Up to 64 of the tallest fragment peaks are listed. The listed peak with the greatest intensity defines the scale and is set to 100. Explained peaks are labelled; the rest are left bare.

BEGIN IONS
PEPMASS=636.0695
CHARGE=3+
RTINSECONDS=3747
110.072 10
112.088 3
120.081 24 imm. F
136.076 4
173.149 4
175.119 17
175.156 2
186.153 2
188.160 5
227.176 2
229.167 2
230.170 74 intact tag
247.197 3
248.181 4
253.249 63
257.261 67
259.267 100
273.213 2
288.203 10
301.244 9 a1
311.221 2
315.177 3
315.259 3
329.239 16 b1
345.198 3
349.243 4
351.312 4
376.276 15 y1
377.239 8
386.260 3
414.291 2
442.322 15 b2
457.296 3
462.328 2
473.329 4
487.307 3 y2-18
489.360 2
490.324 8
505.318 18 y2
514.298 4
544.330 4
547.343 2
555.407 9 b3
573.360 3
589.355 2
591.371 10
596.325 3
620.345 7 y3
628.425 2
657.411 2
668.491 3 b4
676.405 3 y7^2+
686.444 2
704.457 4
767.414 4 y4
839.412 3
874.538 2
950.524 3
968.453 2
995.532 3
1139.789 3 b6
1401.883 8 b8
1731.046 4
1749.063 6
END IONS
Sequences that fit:
1. [+229.1629]-VLILNK[+229.1629]FN[+0.9840]EK[+229.1629]: 0.99
Modifications: a TMT 6/10/11-plex tag on the N-terminus, a TMT 6/10/11-plex tag on K6, deamidation on N8 and a TMT 6/10/11-plex tag on K10
Chemical formula: C81[13C]12H155N16[15N]3O22
Calculated mass: 1905.1908 Da
Explained intensity: 34%
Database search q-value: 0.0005
Protein: p54 protein (p54, O49927)
Organism: Pisum sativum
Measured neutral mass: 1905.187 Da

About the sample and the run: The analysed material came from Lathyrus oleraceus subsp. oleraceus. Conditions of this sample: material: seed protein isolate. For digestion, trypsin was used. Recorded on Q Exactive.